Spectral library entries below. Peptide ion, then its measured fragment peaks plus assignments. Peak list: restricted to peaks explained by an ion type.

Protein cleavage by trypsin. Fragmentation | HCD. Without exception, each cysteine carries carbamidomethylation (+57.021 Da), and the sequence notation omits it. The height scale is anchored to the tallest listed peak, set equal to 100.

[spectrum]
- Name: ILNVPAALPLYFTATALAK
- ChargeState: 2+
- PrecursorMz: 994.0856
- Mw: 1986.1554
120.0809	4 = Imm-F
129.1021	2 = y1-H2O
136.0755	4 = Imm-Y
141.1026	2 = PA-CO internal
147.1131	2 = y1
169.0973	10 = PA internal
183.1490	2 = LP-CO internal
186.1234	22 = NV-CO internal
199.1800	14 = a2
211.1429	2 = LP internal
214.1182	7 = NV internal
227.1749	25 = b2
228.1335	9 = LN internal
240.1339	18 = PAA internal
282.1817	2 = ALP internal
327.2024	9 = LNV internal
341.2179	100 = b3
353.2178	16 = PAAL internal
395.2662	2 = ALPL internal
412.2921	20 = a4
440.2859	15 = b4
574.3605	2 = y6
598.3396	1 = y11++
622.3245	1 = PLYFT internal
675.3951	2 = y7
679.4160	5 = b7
774.4407	6 = y15++
792.4930	6 = b8
822.4657	5 = y8
985.5413	6 = y9
1195.6718	66 = y11
1308.7573	10 = y12
1379.7837	6 = y13
1450.8118	4 = y14
1547.8806	95 = y15
Posterior probability: 99%

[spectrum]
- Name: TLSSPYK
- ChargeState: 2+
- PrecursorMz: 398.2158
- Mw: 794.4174
129.1023	10 = y1-H2O
130.0862	5 = y1-NH3
136.0757	6 = Imm-Y
147.1126	11 = y1
187.1439	100 = a2
215.1384	13 = b2
233.1284	6 = PY-CO internal
261.1243	7 = PY internal
310.1751	5 = y2
389.1990	8 = b4
407.2292	34 = y3
435.1852	1 = SSPY internal
494.2610	5 = y4
563.2814	4 = y5-H2O
581.2921	50 = y5
694.3755	8 = y6
Posterior probability: 99%

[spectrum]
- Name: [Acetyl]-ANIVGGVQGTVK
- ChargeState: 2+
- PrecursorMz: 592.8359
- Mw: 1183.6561
129.1023	49 = y1-H2O
130.0864	13 = y1-NH3
147.1129	27 = y1
173.1288	12 = TV-CO internal
183.1125	6 = TV-H2O internal
185.1649	5 = IV-CO internal
200.1397	13 = NI-CO internal
201.1228	15 = TV internal
213.1593	5 = IV internal
228.0977	97 = b2
228.1351	6 = NI internal
240.1342	5 = GTV-H2O internal
246.1808	4 = y2
258.1447	4 = GTV internal
313.1873	57 = a3
341.1814	67 = b3
404.2482	13 = y4
423.2264	5 = b4-NH3
440.2466	5 = b4
532.3132	12 = y5
688.3978	13 = y7
745.4205	100 = y8
826.4807	4 = y9-H2O
844.4882	86 = y9
Posterior probability: 99%

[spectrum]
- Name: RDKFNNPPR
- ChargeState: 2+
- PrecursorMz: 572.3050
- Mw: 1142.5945
157.1093	4 = y1-H2O
175.1192	13 = y1
272.1361	16 = b2
352.1982	9 = y3-NH3
369.2258	14 = y3
563.3006	23 = p-H2O++
563.7929	100 = p-NH3++
744.3792	4 = y6
758.3657	4 = b6-NH3
775.3795	15 = b6
872.4694	22 = y7
969.4786	3 = b8
987.5016	17 = y8
Posterior probability: 98%